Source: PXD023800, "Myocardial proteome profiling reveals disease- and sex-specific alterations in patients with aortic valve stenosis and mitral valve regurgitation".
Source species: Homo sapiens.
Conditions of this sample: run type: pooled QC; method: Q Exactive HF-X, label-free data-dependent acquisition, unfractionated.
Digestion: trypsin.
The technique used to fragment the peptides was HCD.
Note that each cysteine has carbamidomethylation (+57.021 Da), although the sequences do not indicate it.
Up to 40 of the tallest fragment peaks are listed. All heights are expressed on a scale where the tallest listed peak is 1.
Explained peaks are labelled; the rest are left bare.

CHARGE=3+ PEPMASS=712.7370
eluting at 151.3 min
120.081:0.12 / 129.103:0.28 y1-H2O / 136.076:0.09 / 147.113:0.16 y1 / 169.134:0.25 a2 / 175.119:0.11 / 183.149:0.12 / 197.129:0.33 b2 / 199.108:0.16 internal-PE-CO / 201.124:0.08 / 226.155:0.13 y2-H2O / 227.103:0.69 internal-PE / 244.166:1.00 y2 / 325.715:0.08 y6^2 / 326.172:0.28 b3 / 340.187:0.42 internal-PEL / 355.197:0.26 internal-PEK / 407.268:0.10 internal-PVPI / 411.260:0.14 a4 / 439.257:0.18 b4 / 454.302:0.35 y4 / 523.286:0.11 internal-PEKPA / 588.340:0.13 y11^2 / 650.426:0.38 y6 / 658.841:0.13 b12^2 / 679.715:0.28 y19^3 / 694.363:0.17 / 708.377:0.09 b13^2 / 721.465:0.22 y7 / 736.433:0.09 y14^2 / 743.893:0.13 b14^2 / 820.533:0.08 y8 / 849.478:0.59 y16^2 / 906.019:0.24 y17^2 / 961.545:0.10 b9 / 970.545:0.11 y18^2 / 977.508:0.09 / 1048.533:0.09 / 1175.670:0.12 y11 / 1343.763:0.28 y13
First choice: VPELPEKPAPEEVAPVPIPK (very high, 99%)
Modified residues: none | Molecular formula: C100H162N22O29 | Precursor error: +0.6 ppm | Intensity explained: 90% | Cleavages seen: 13 of 19 | Species: Homo sapiens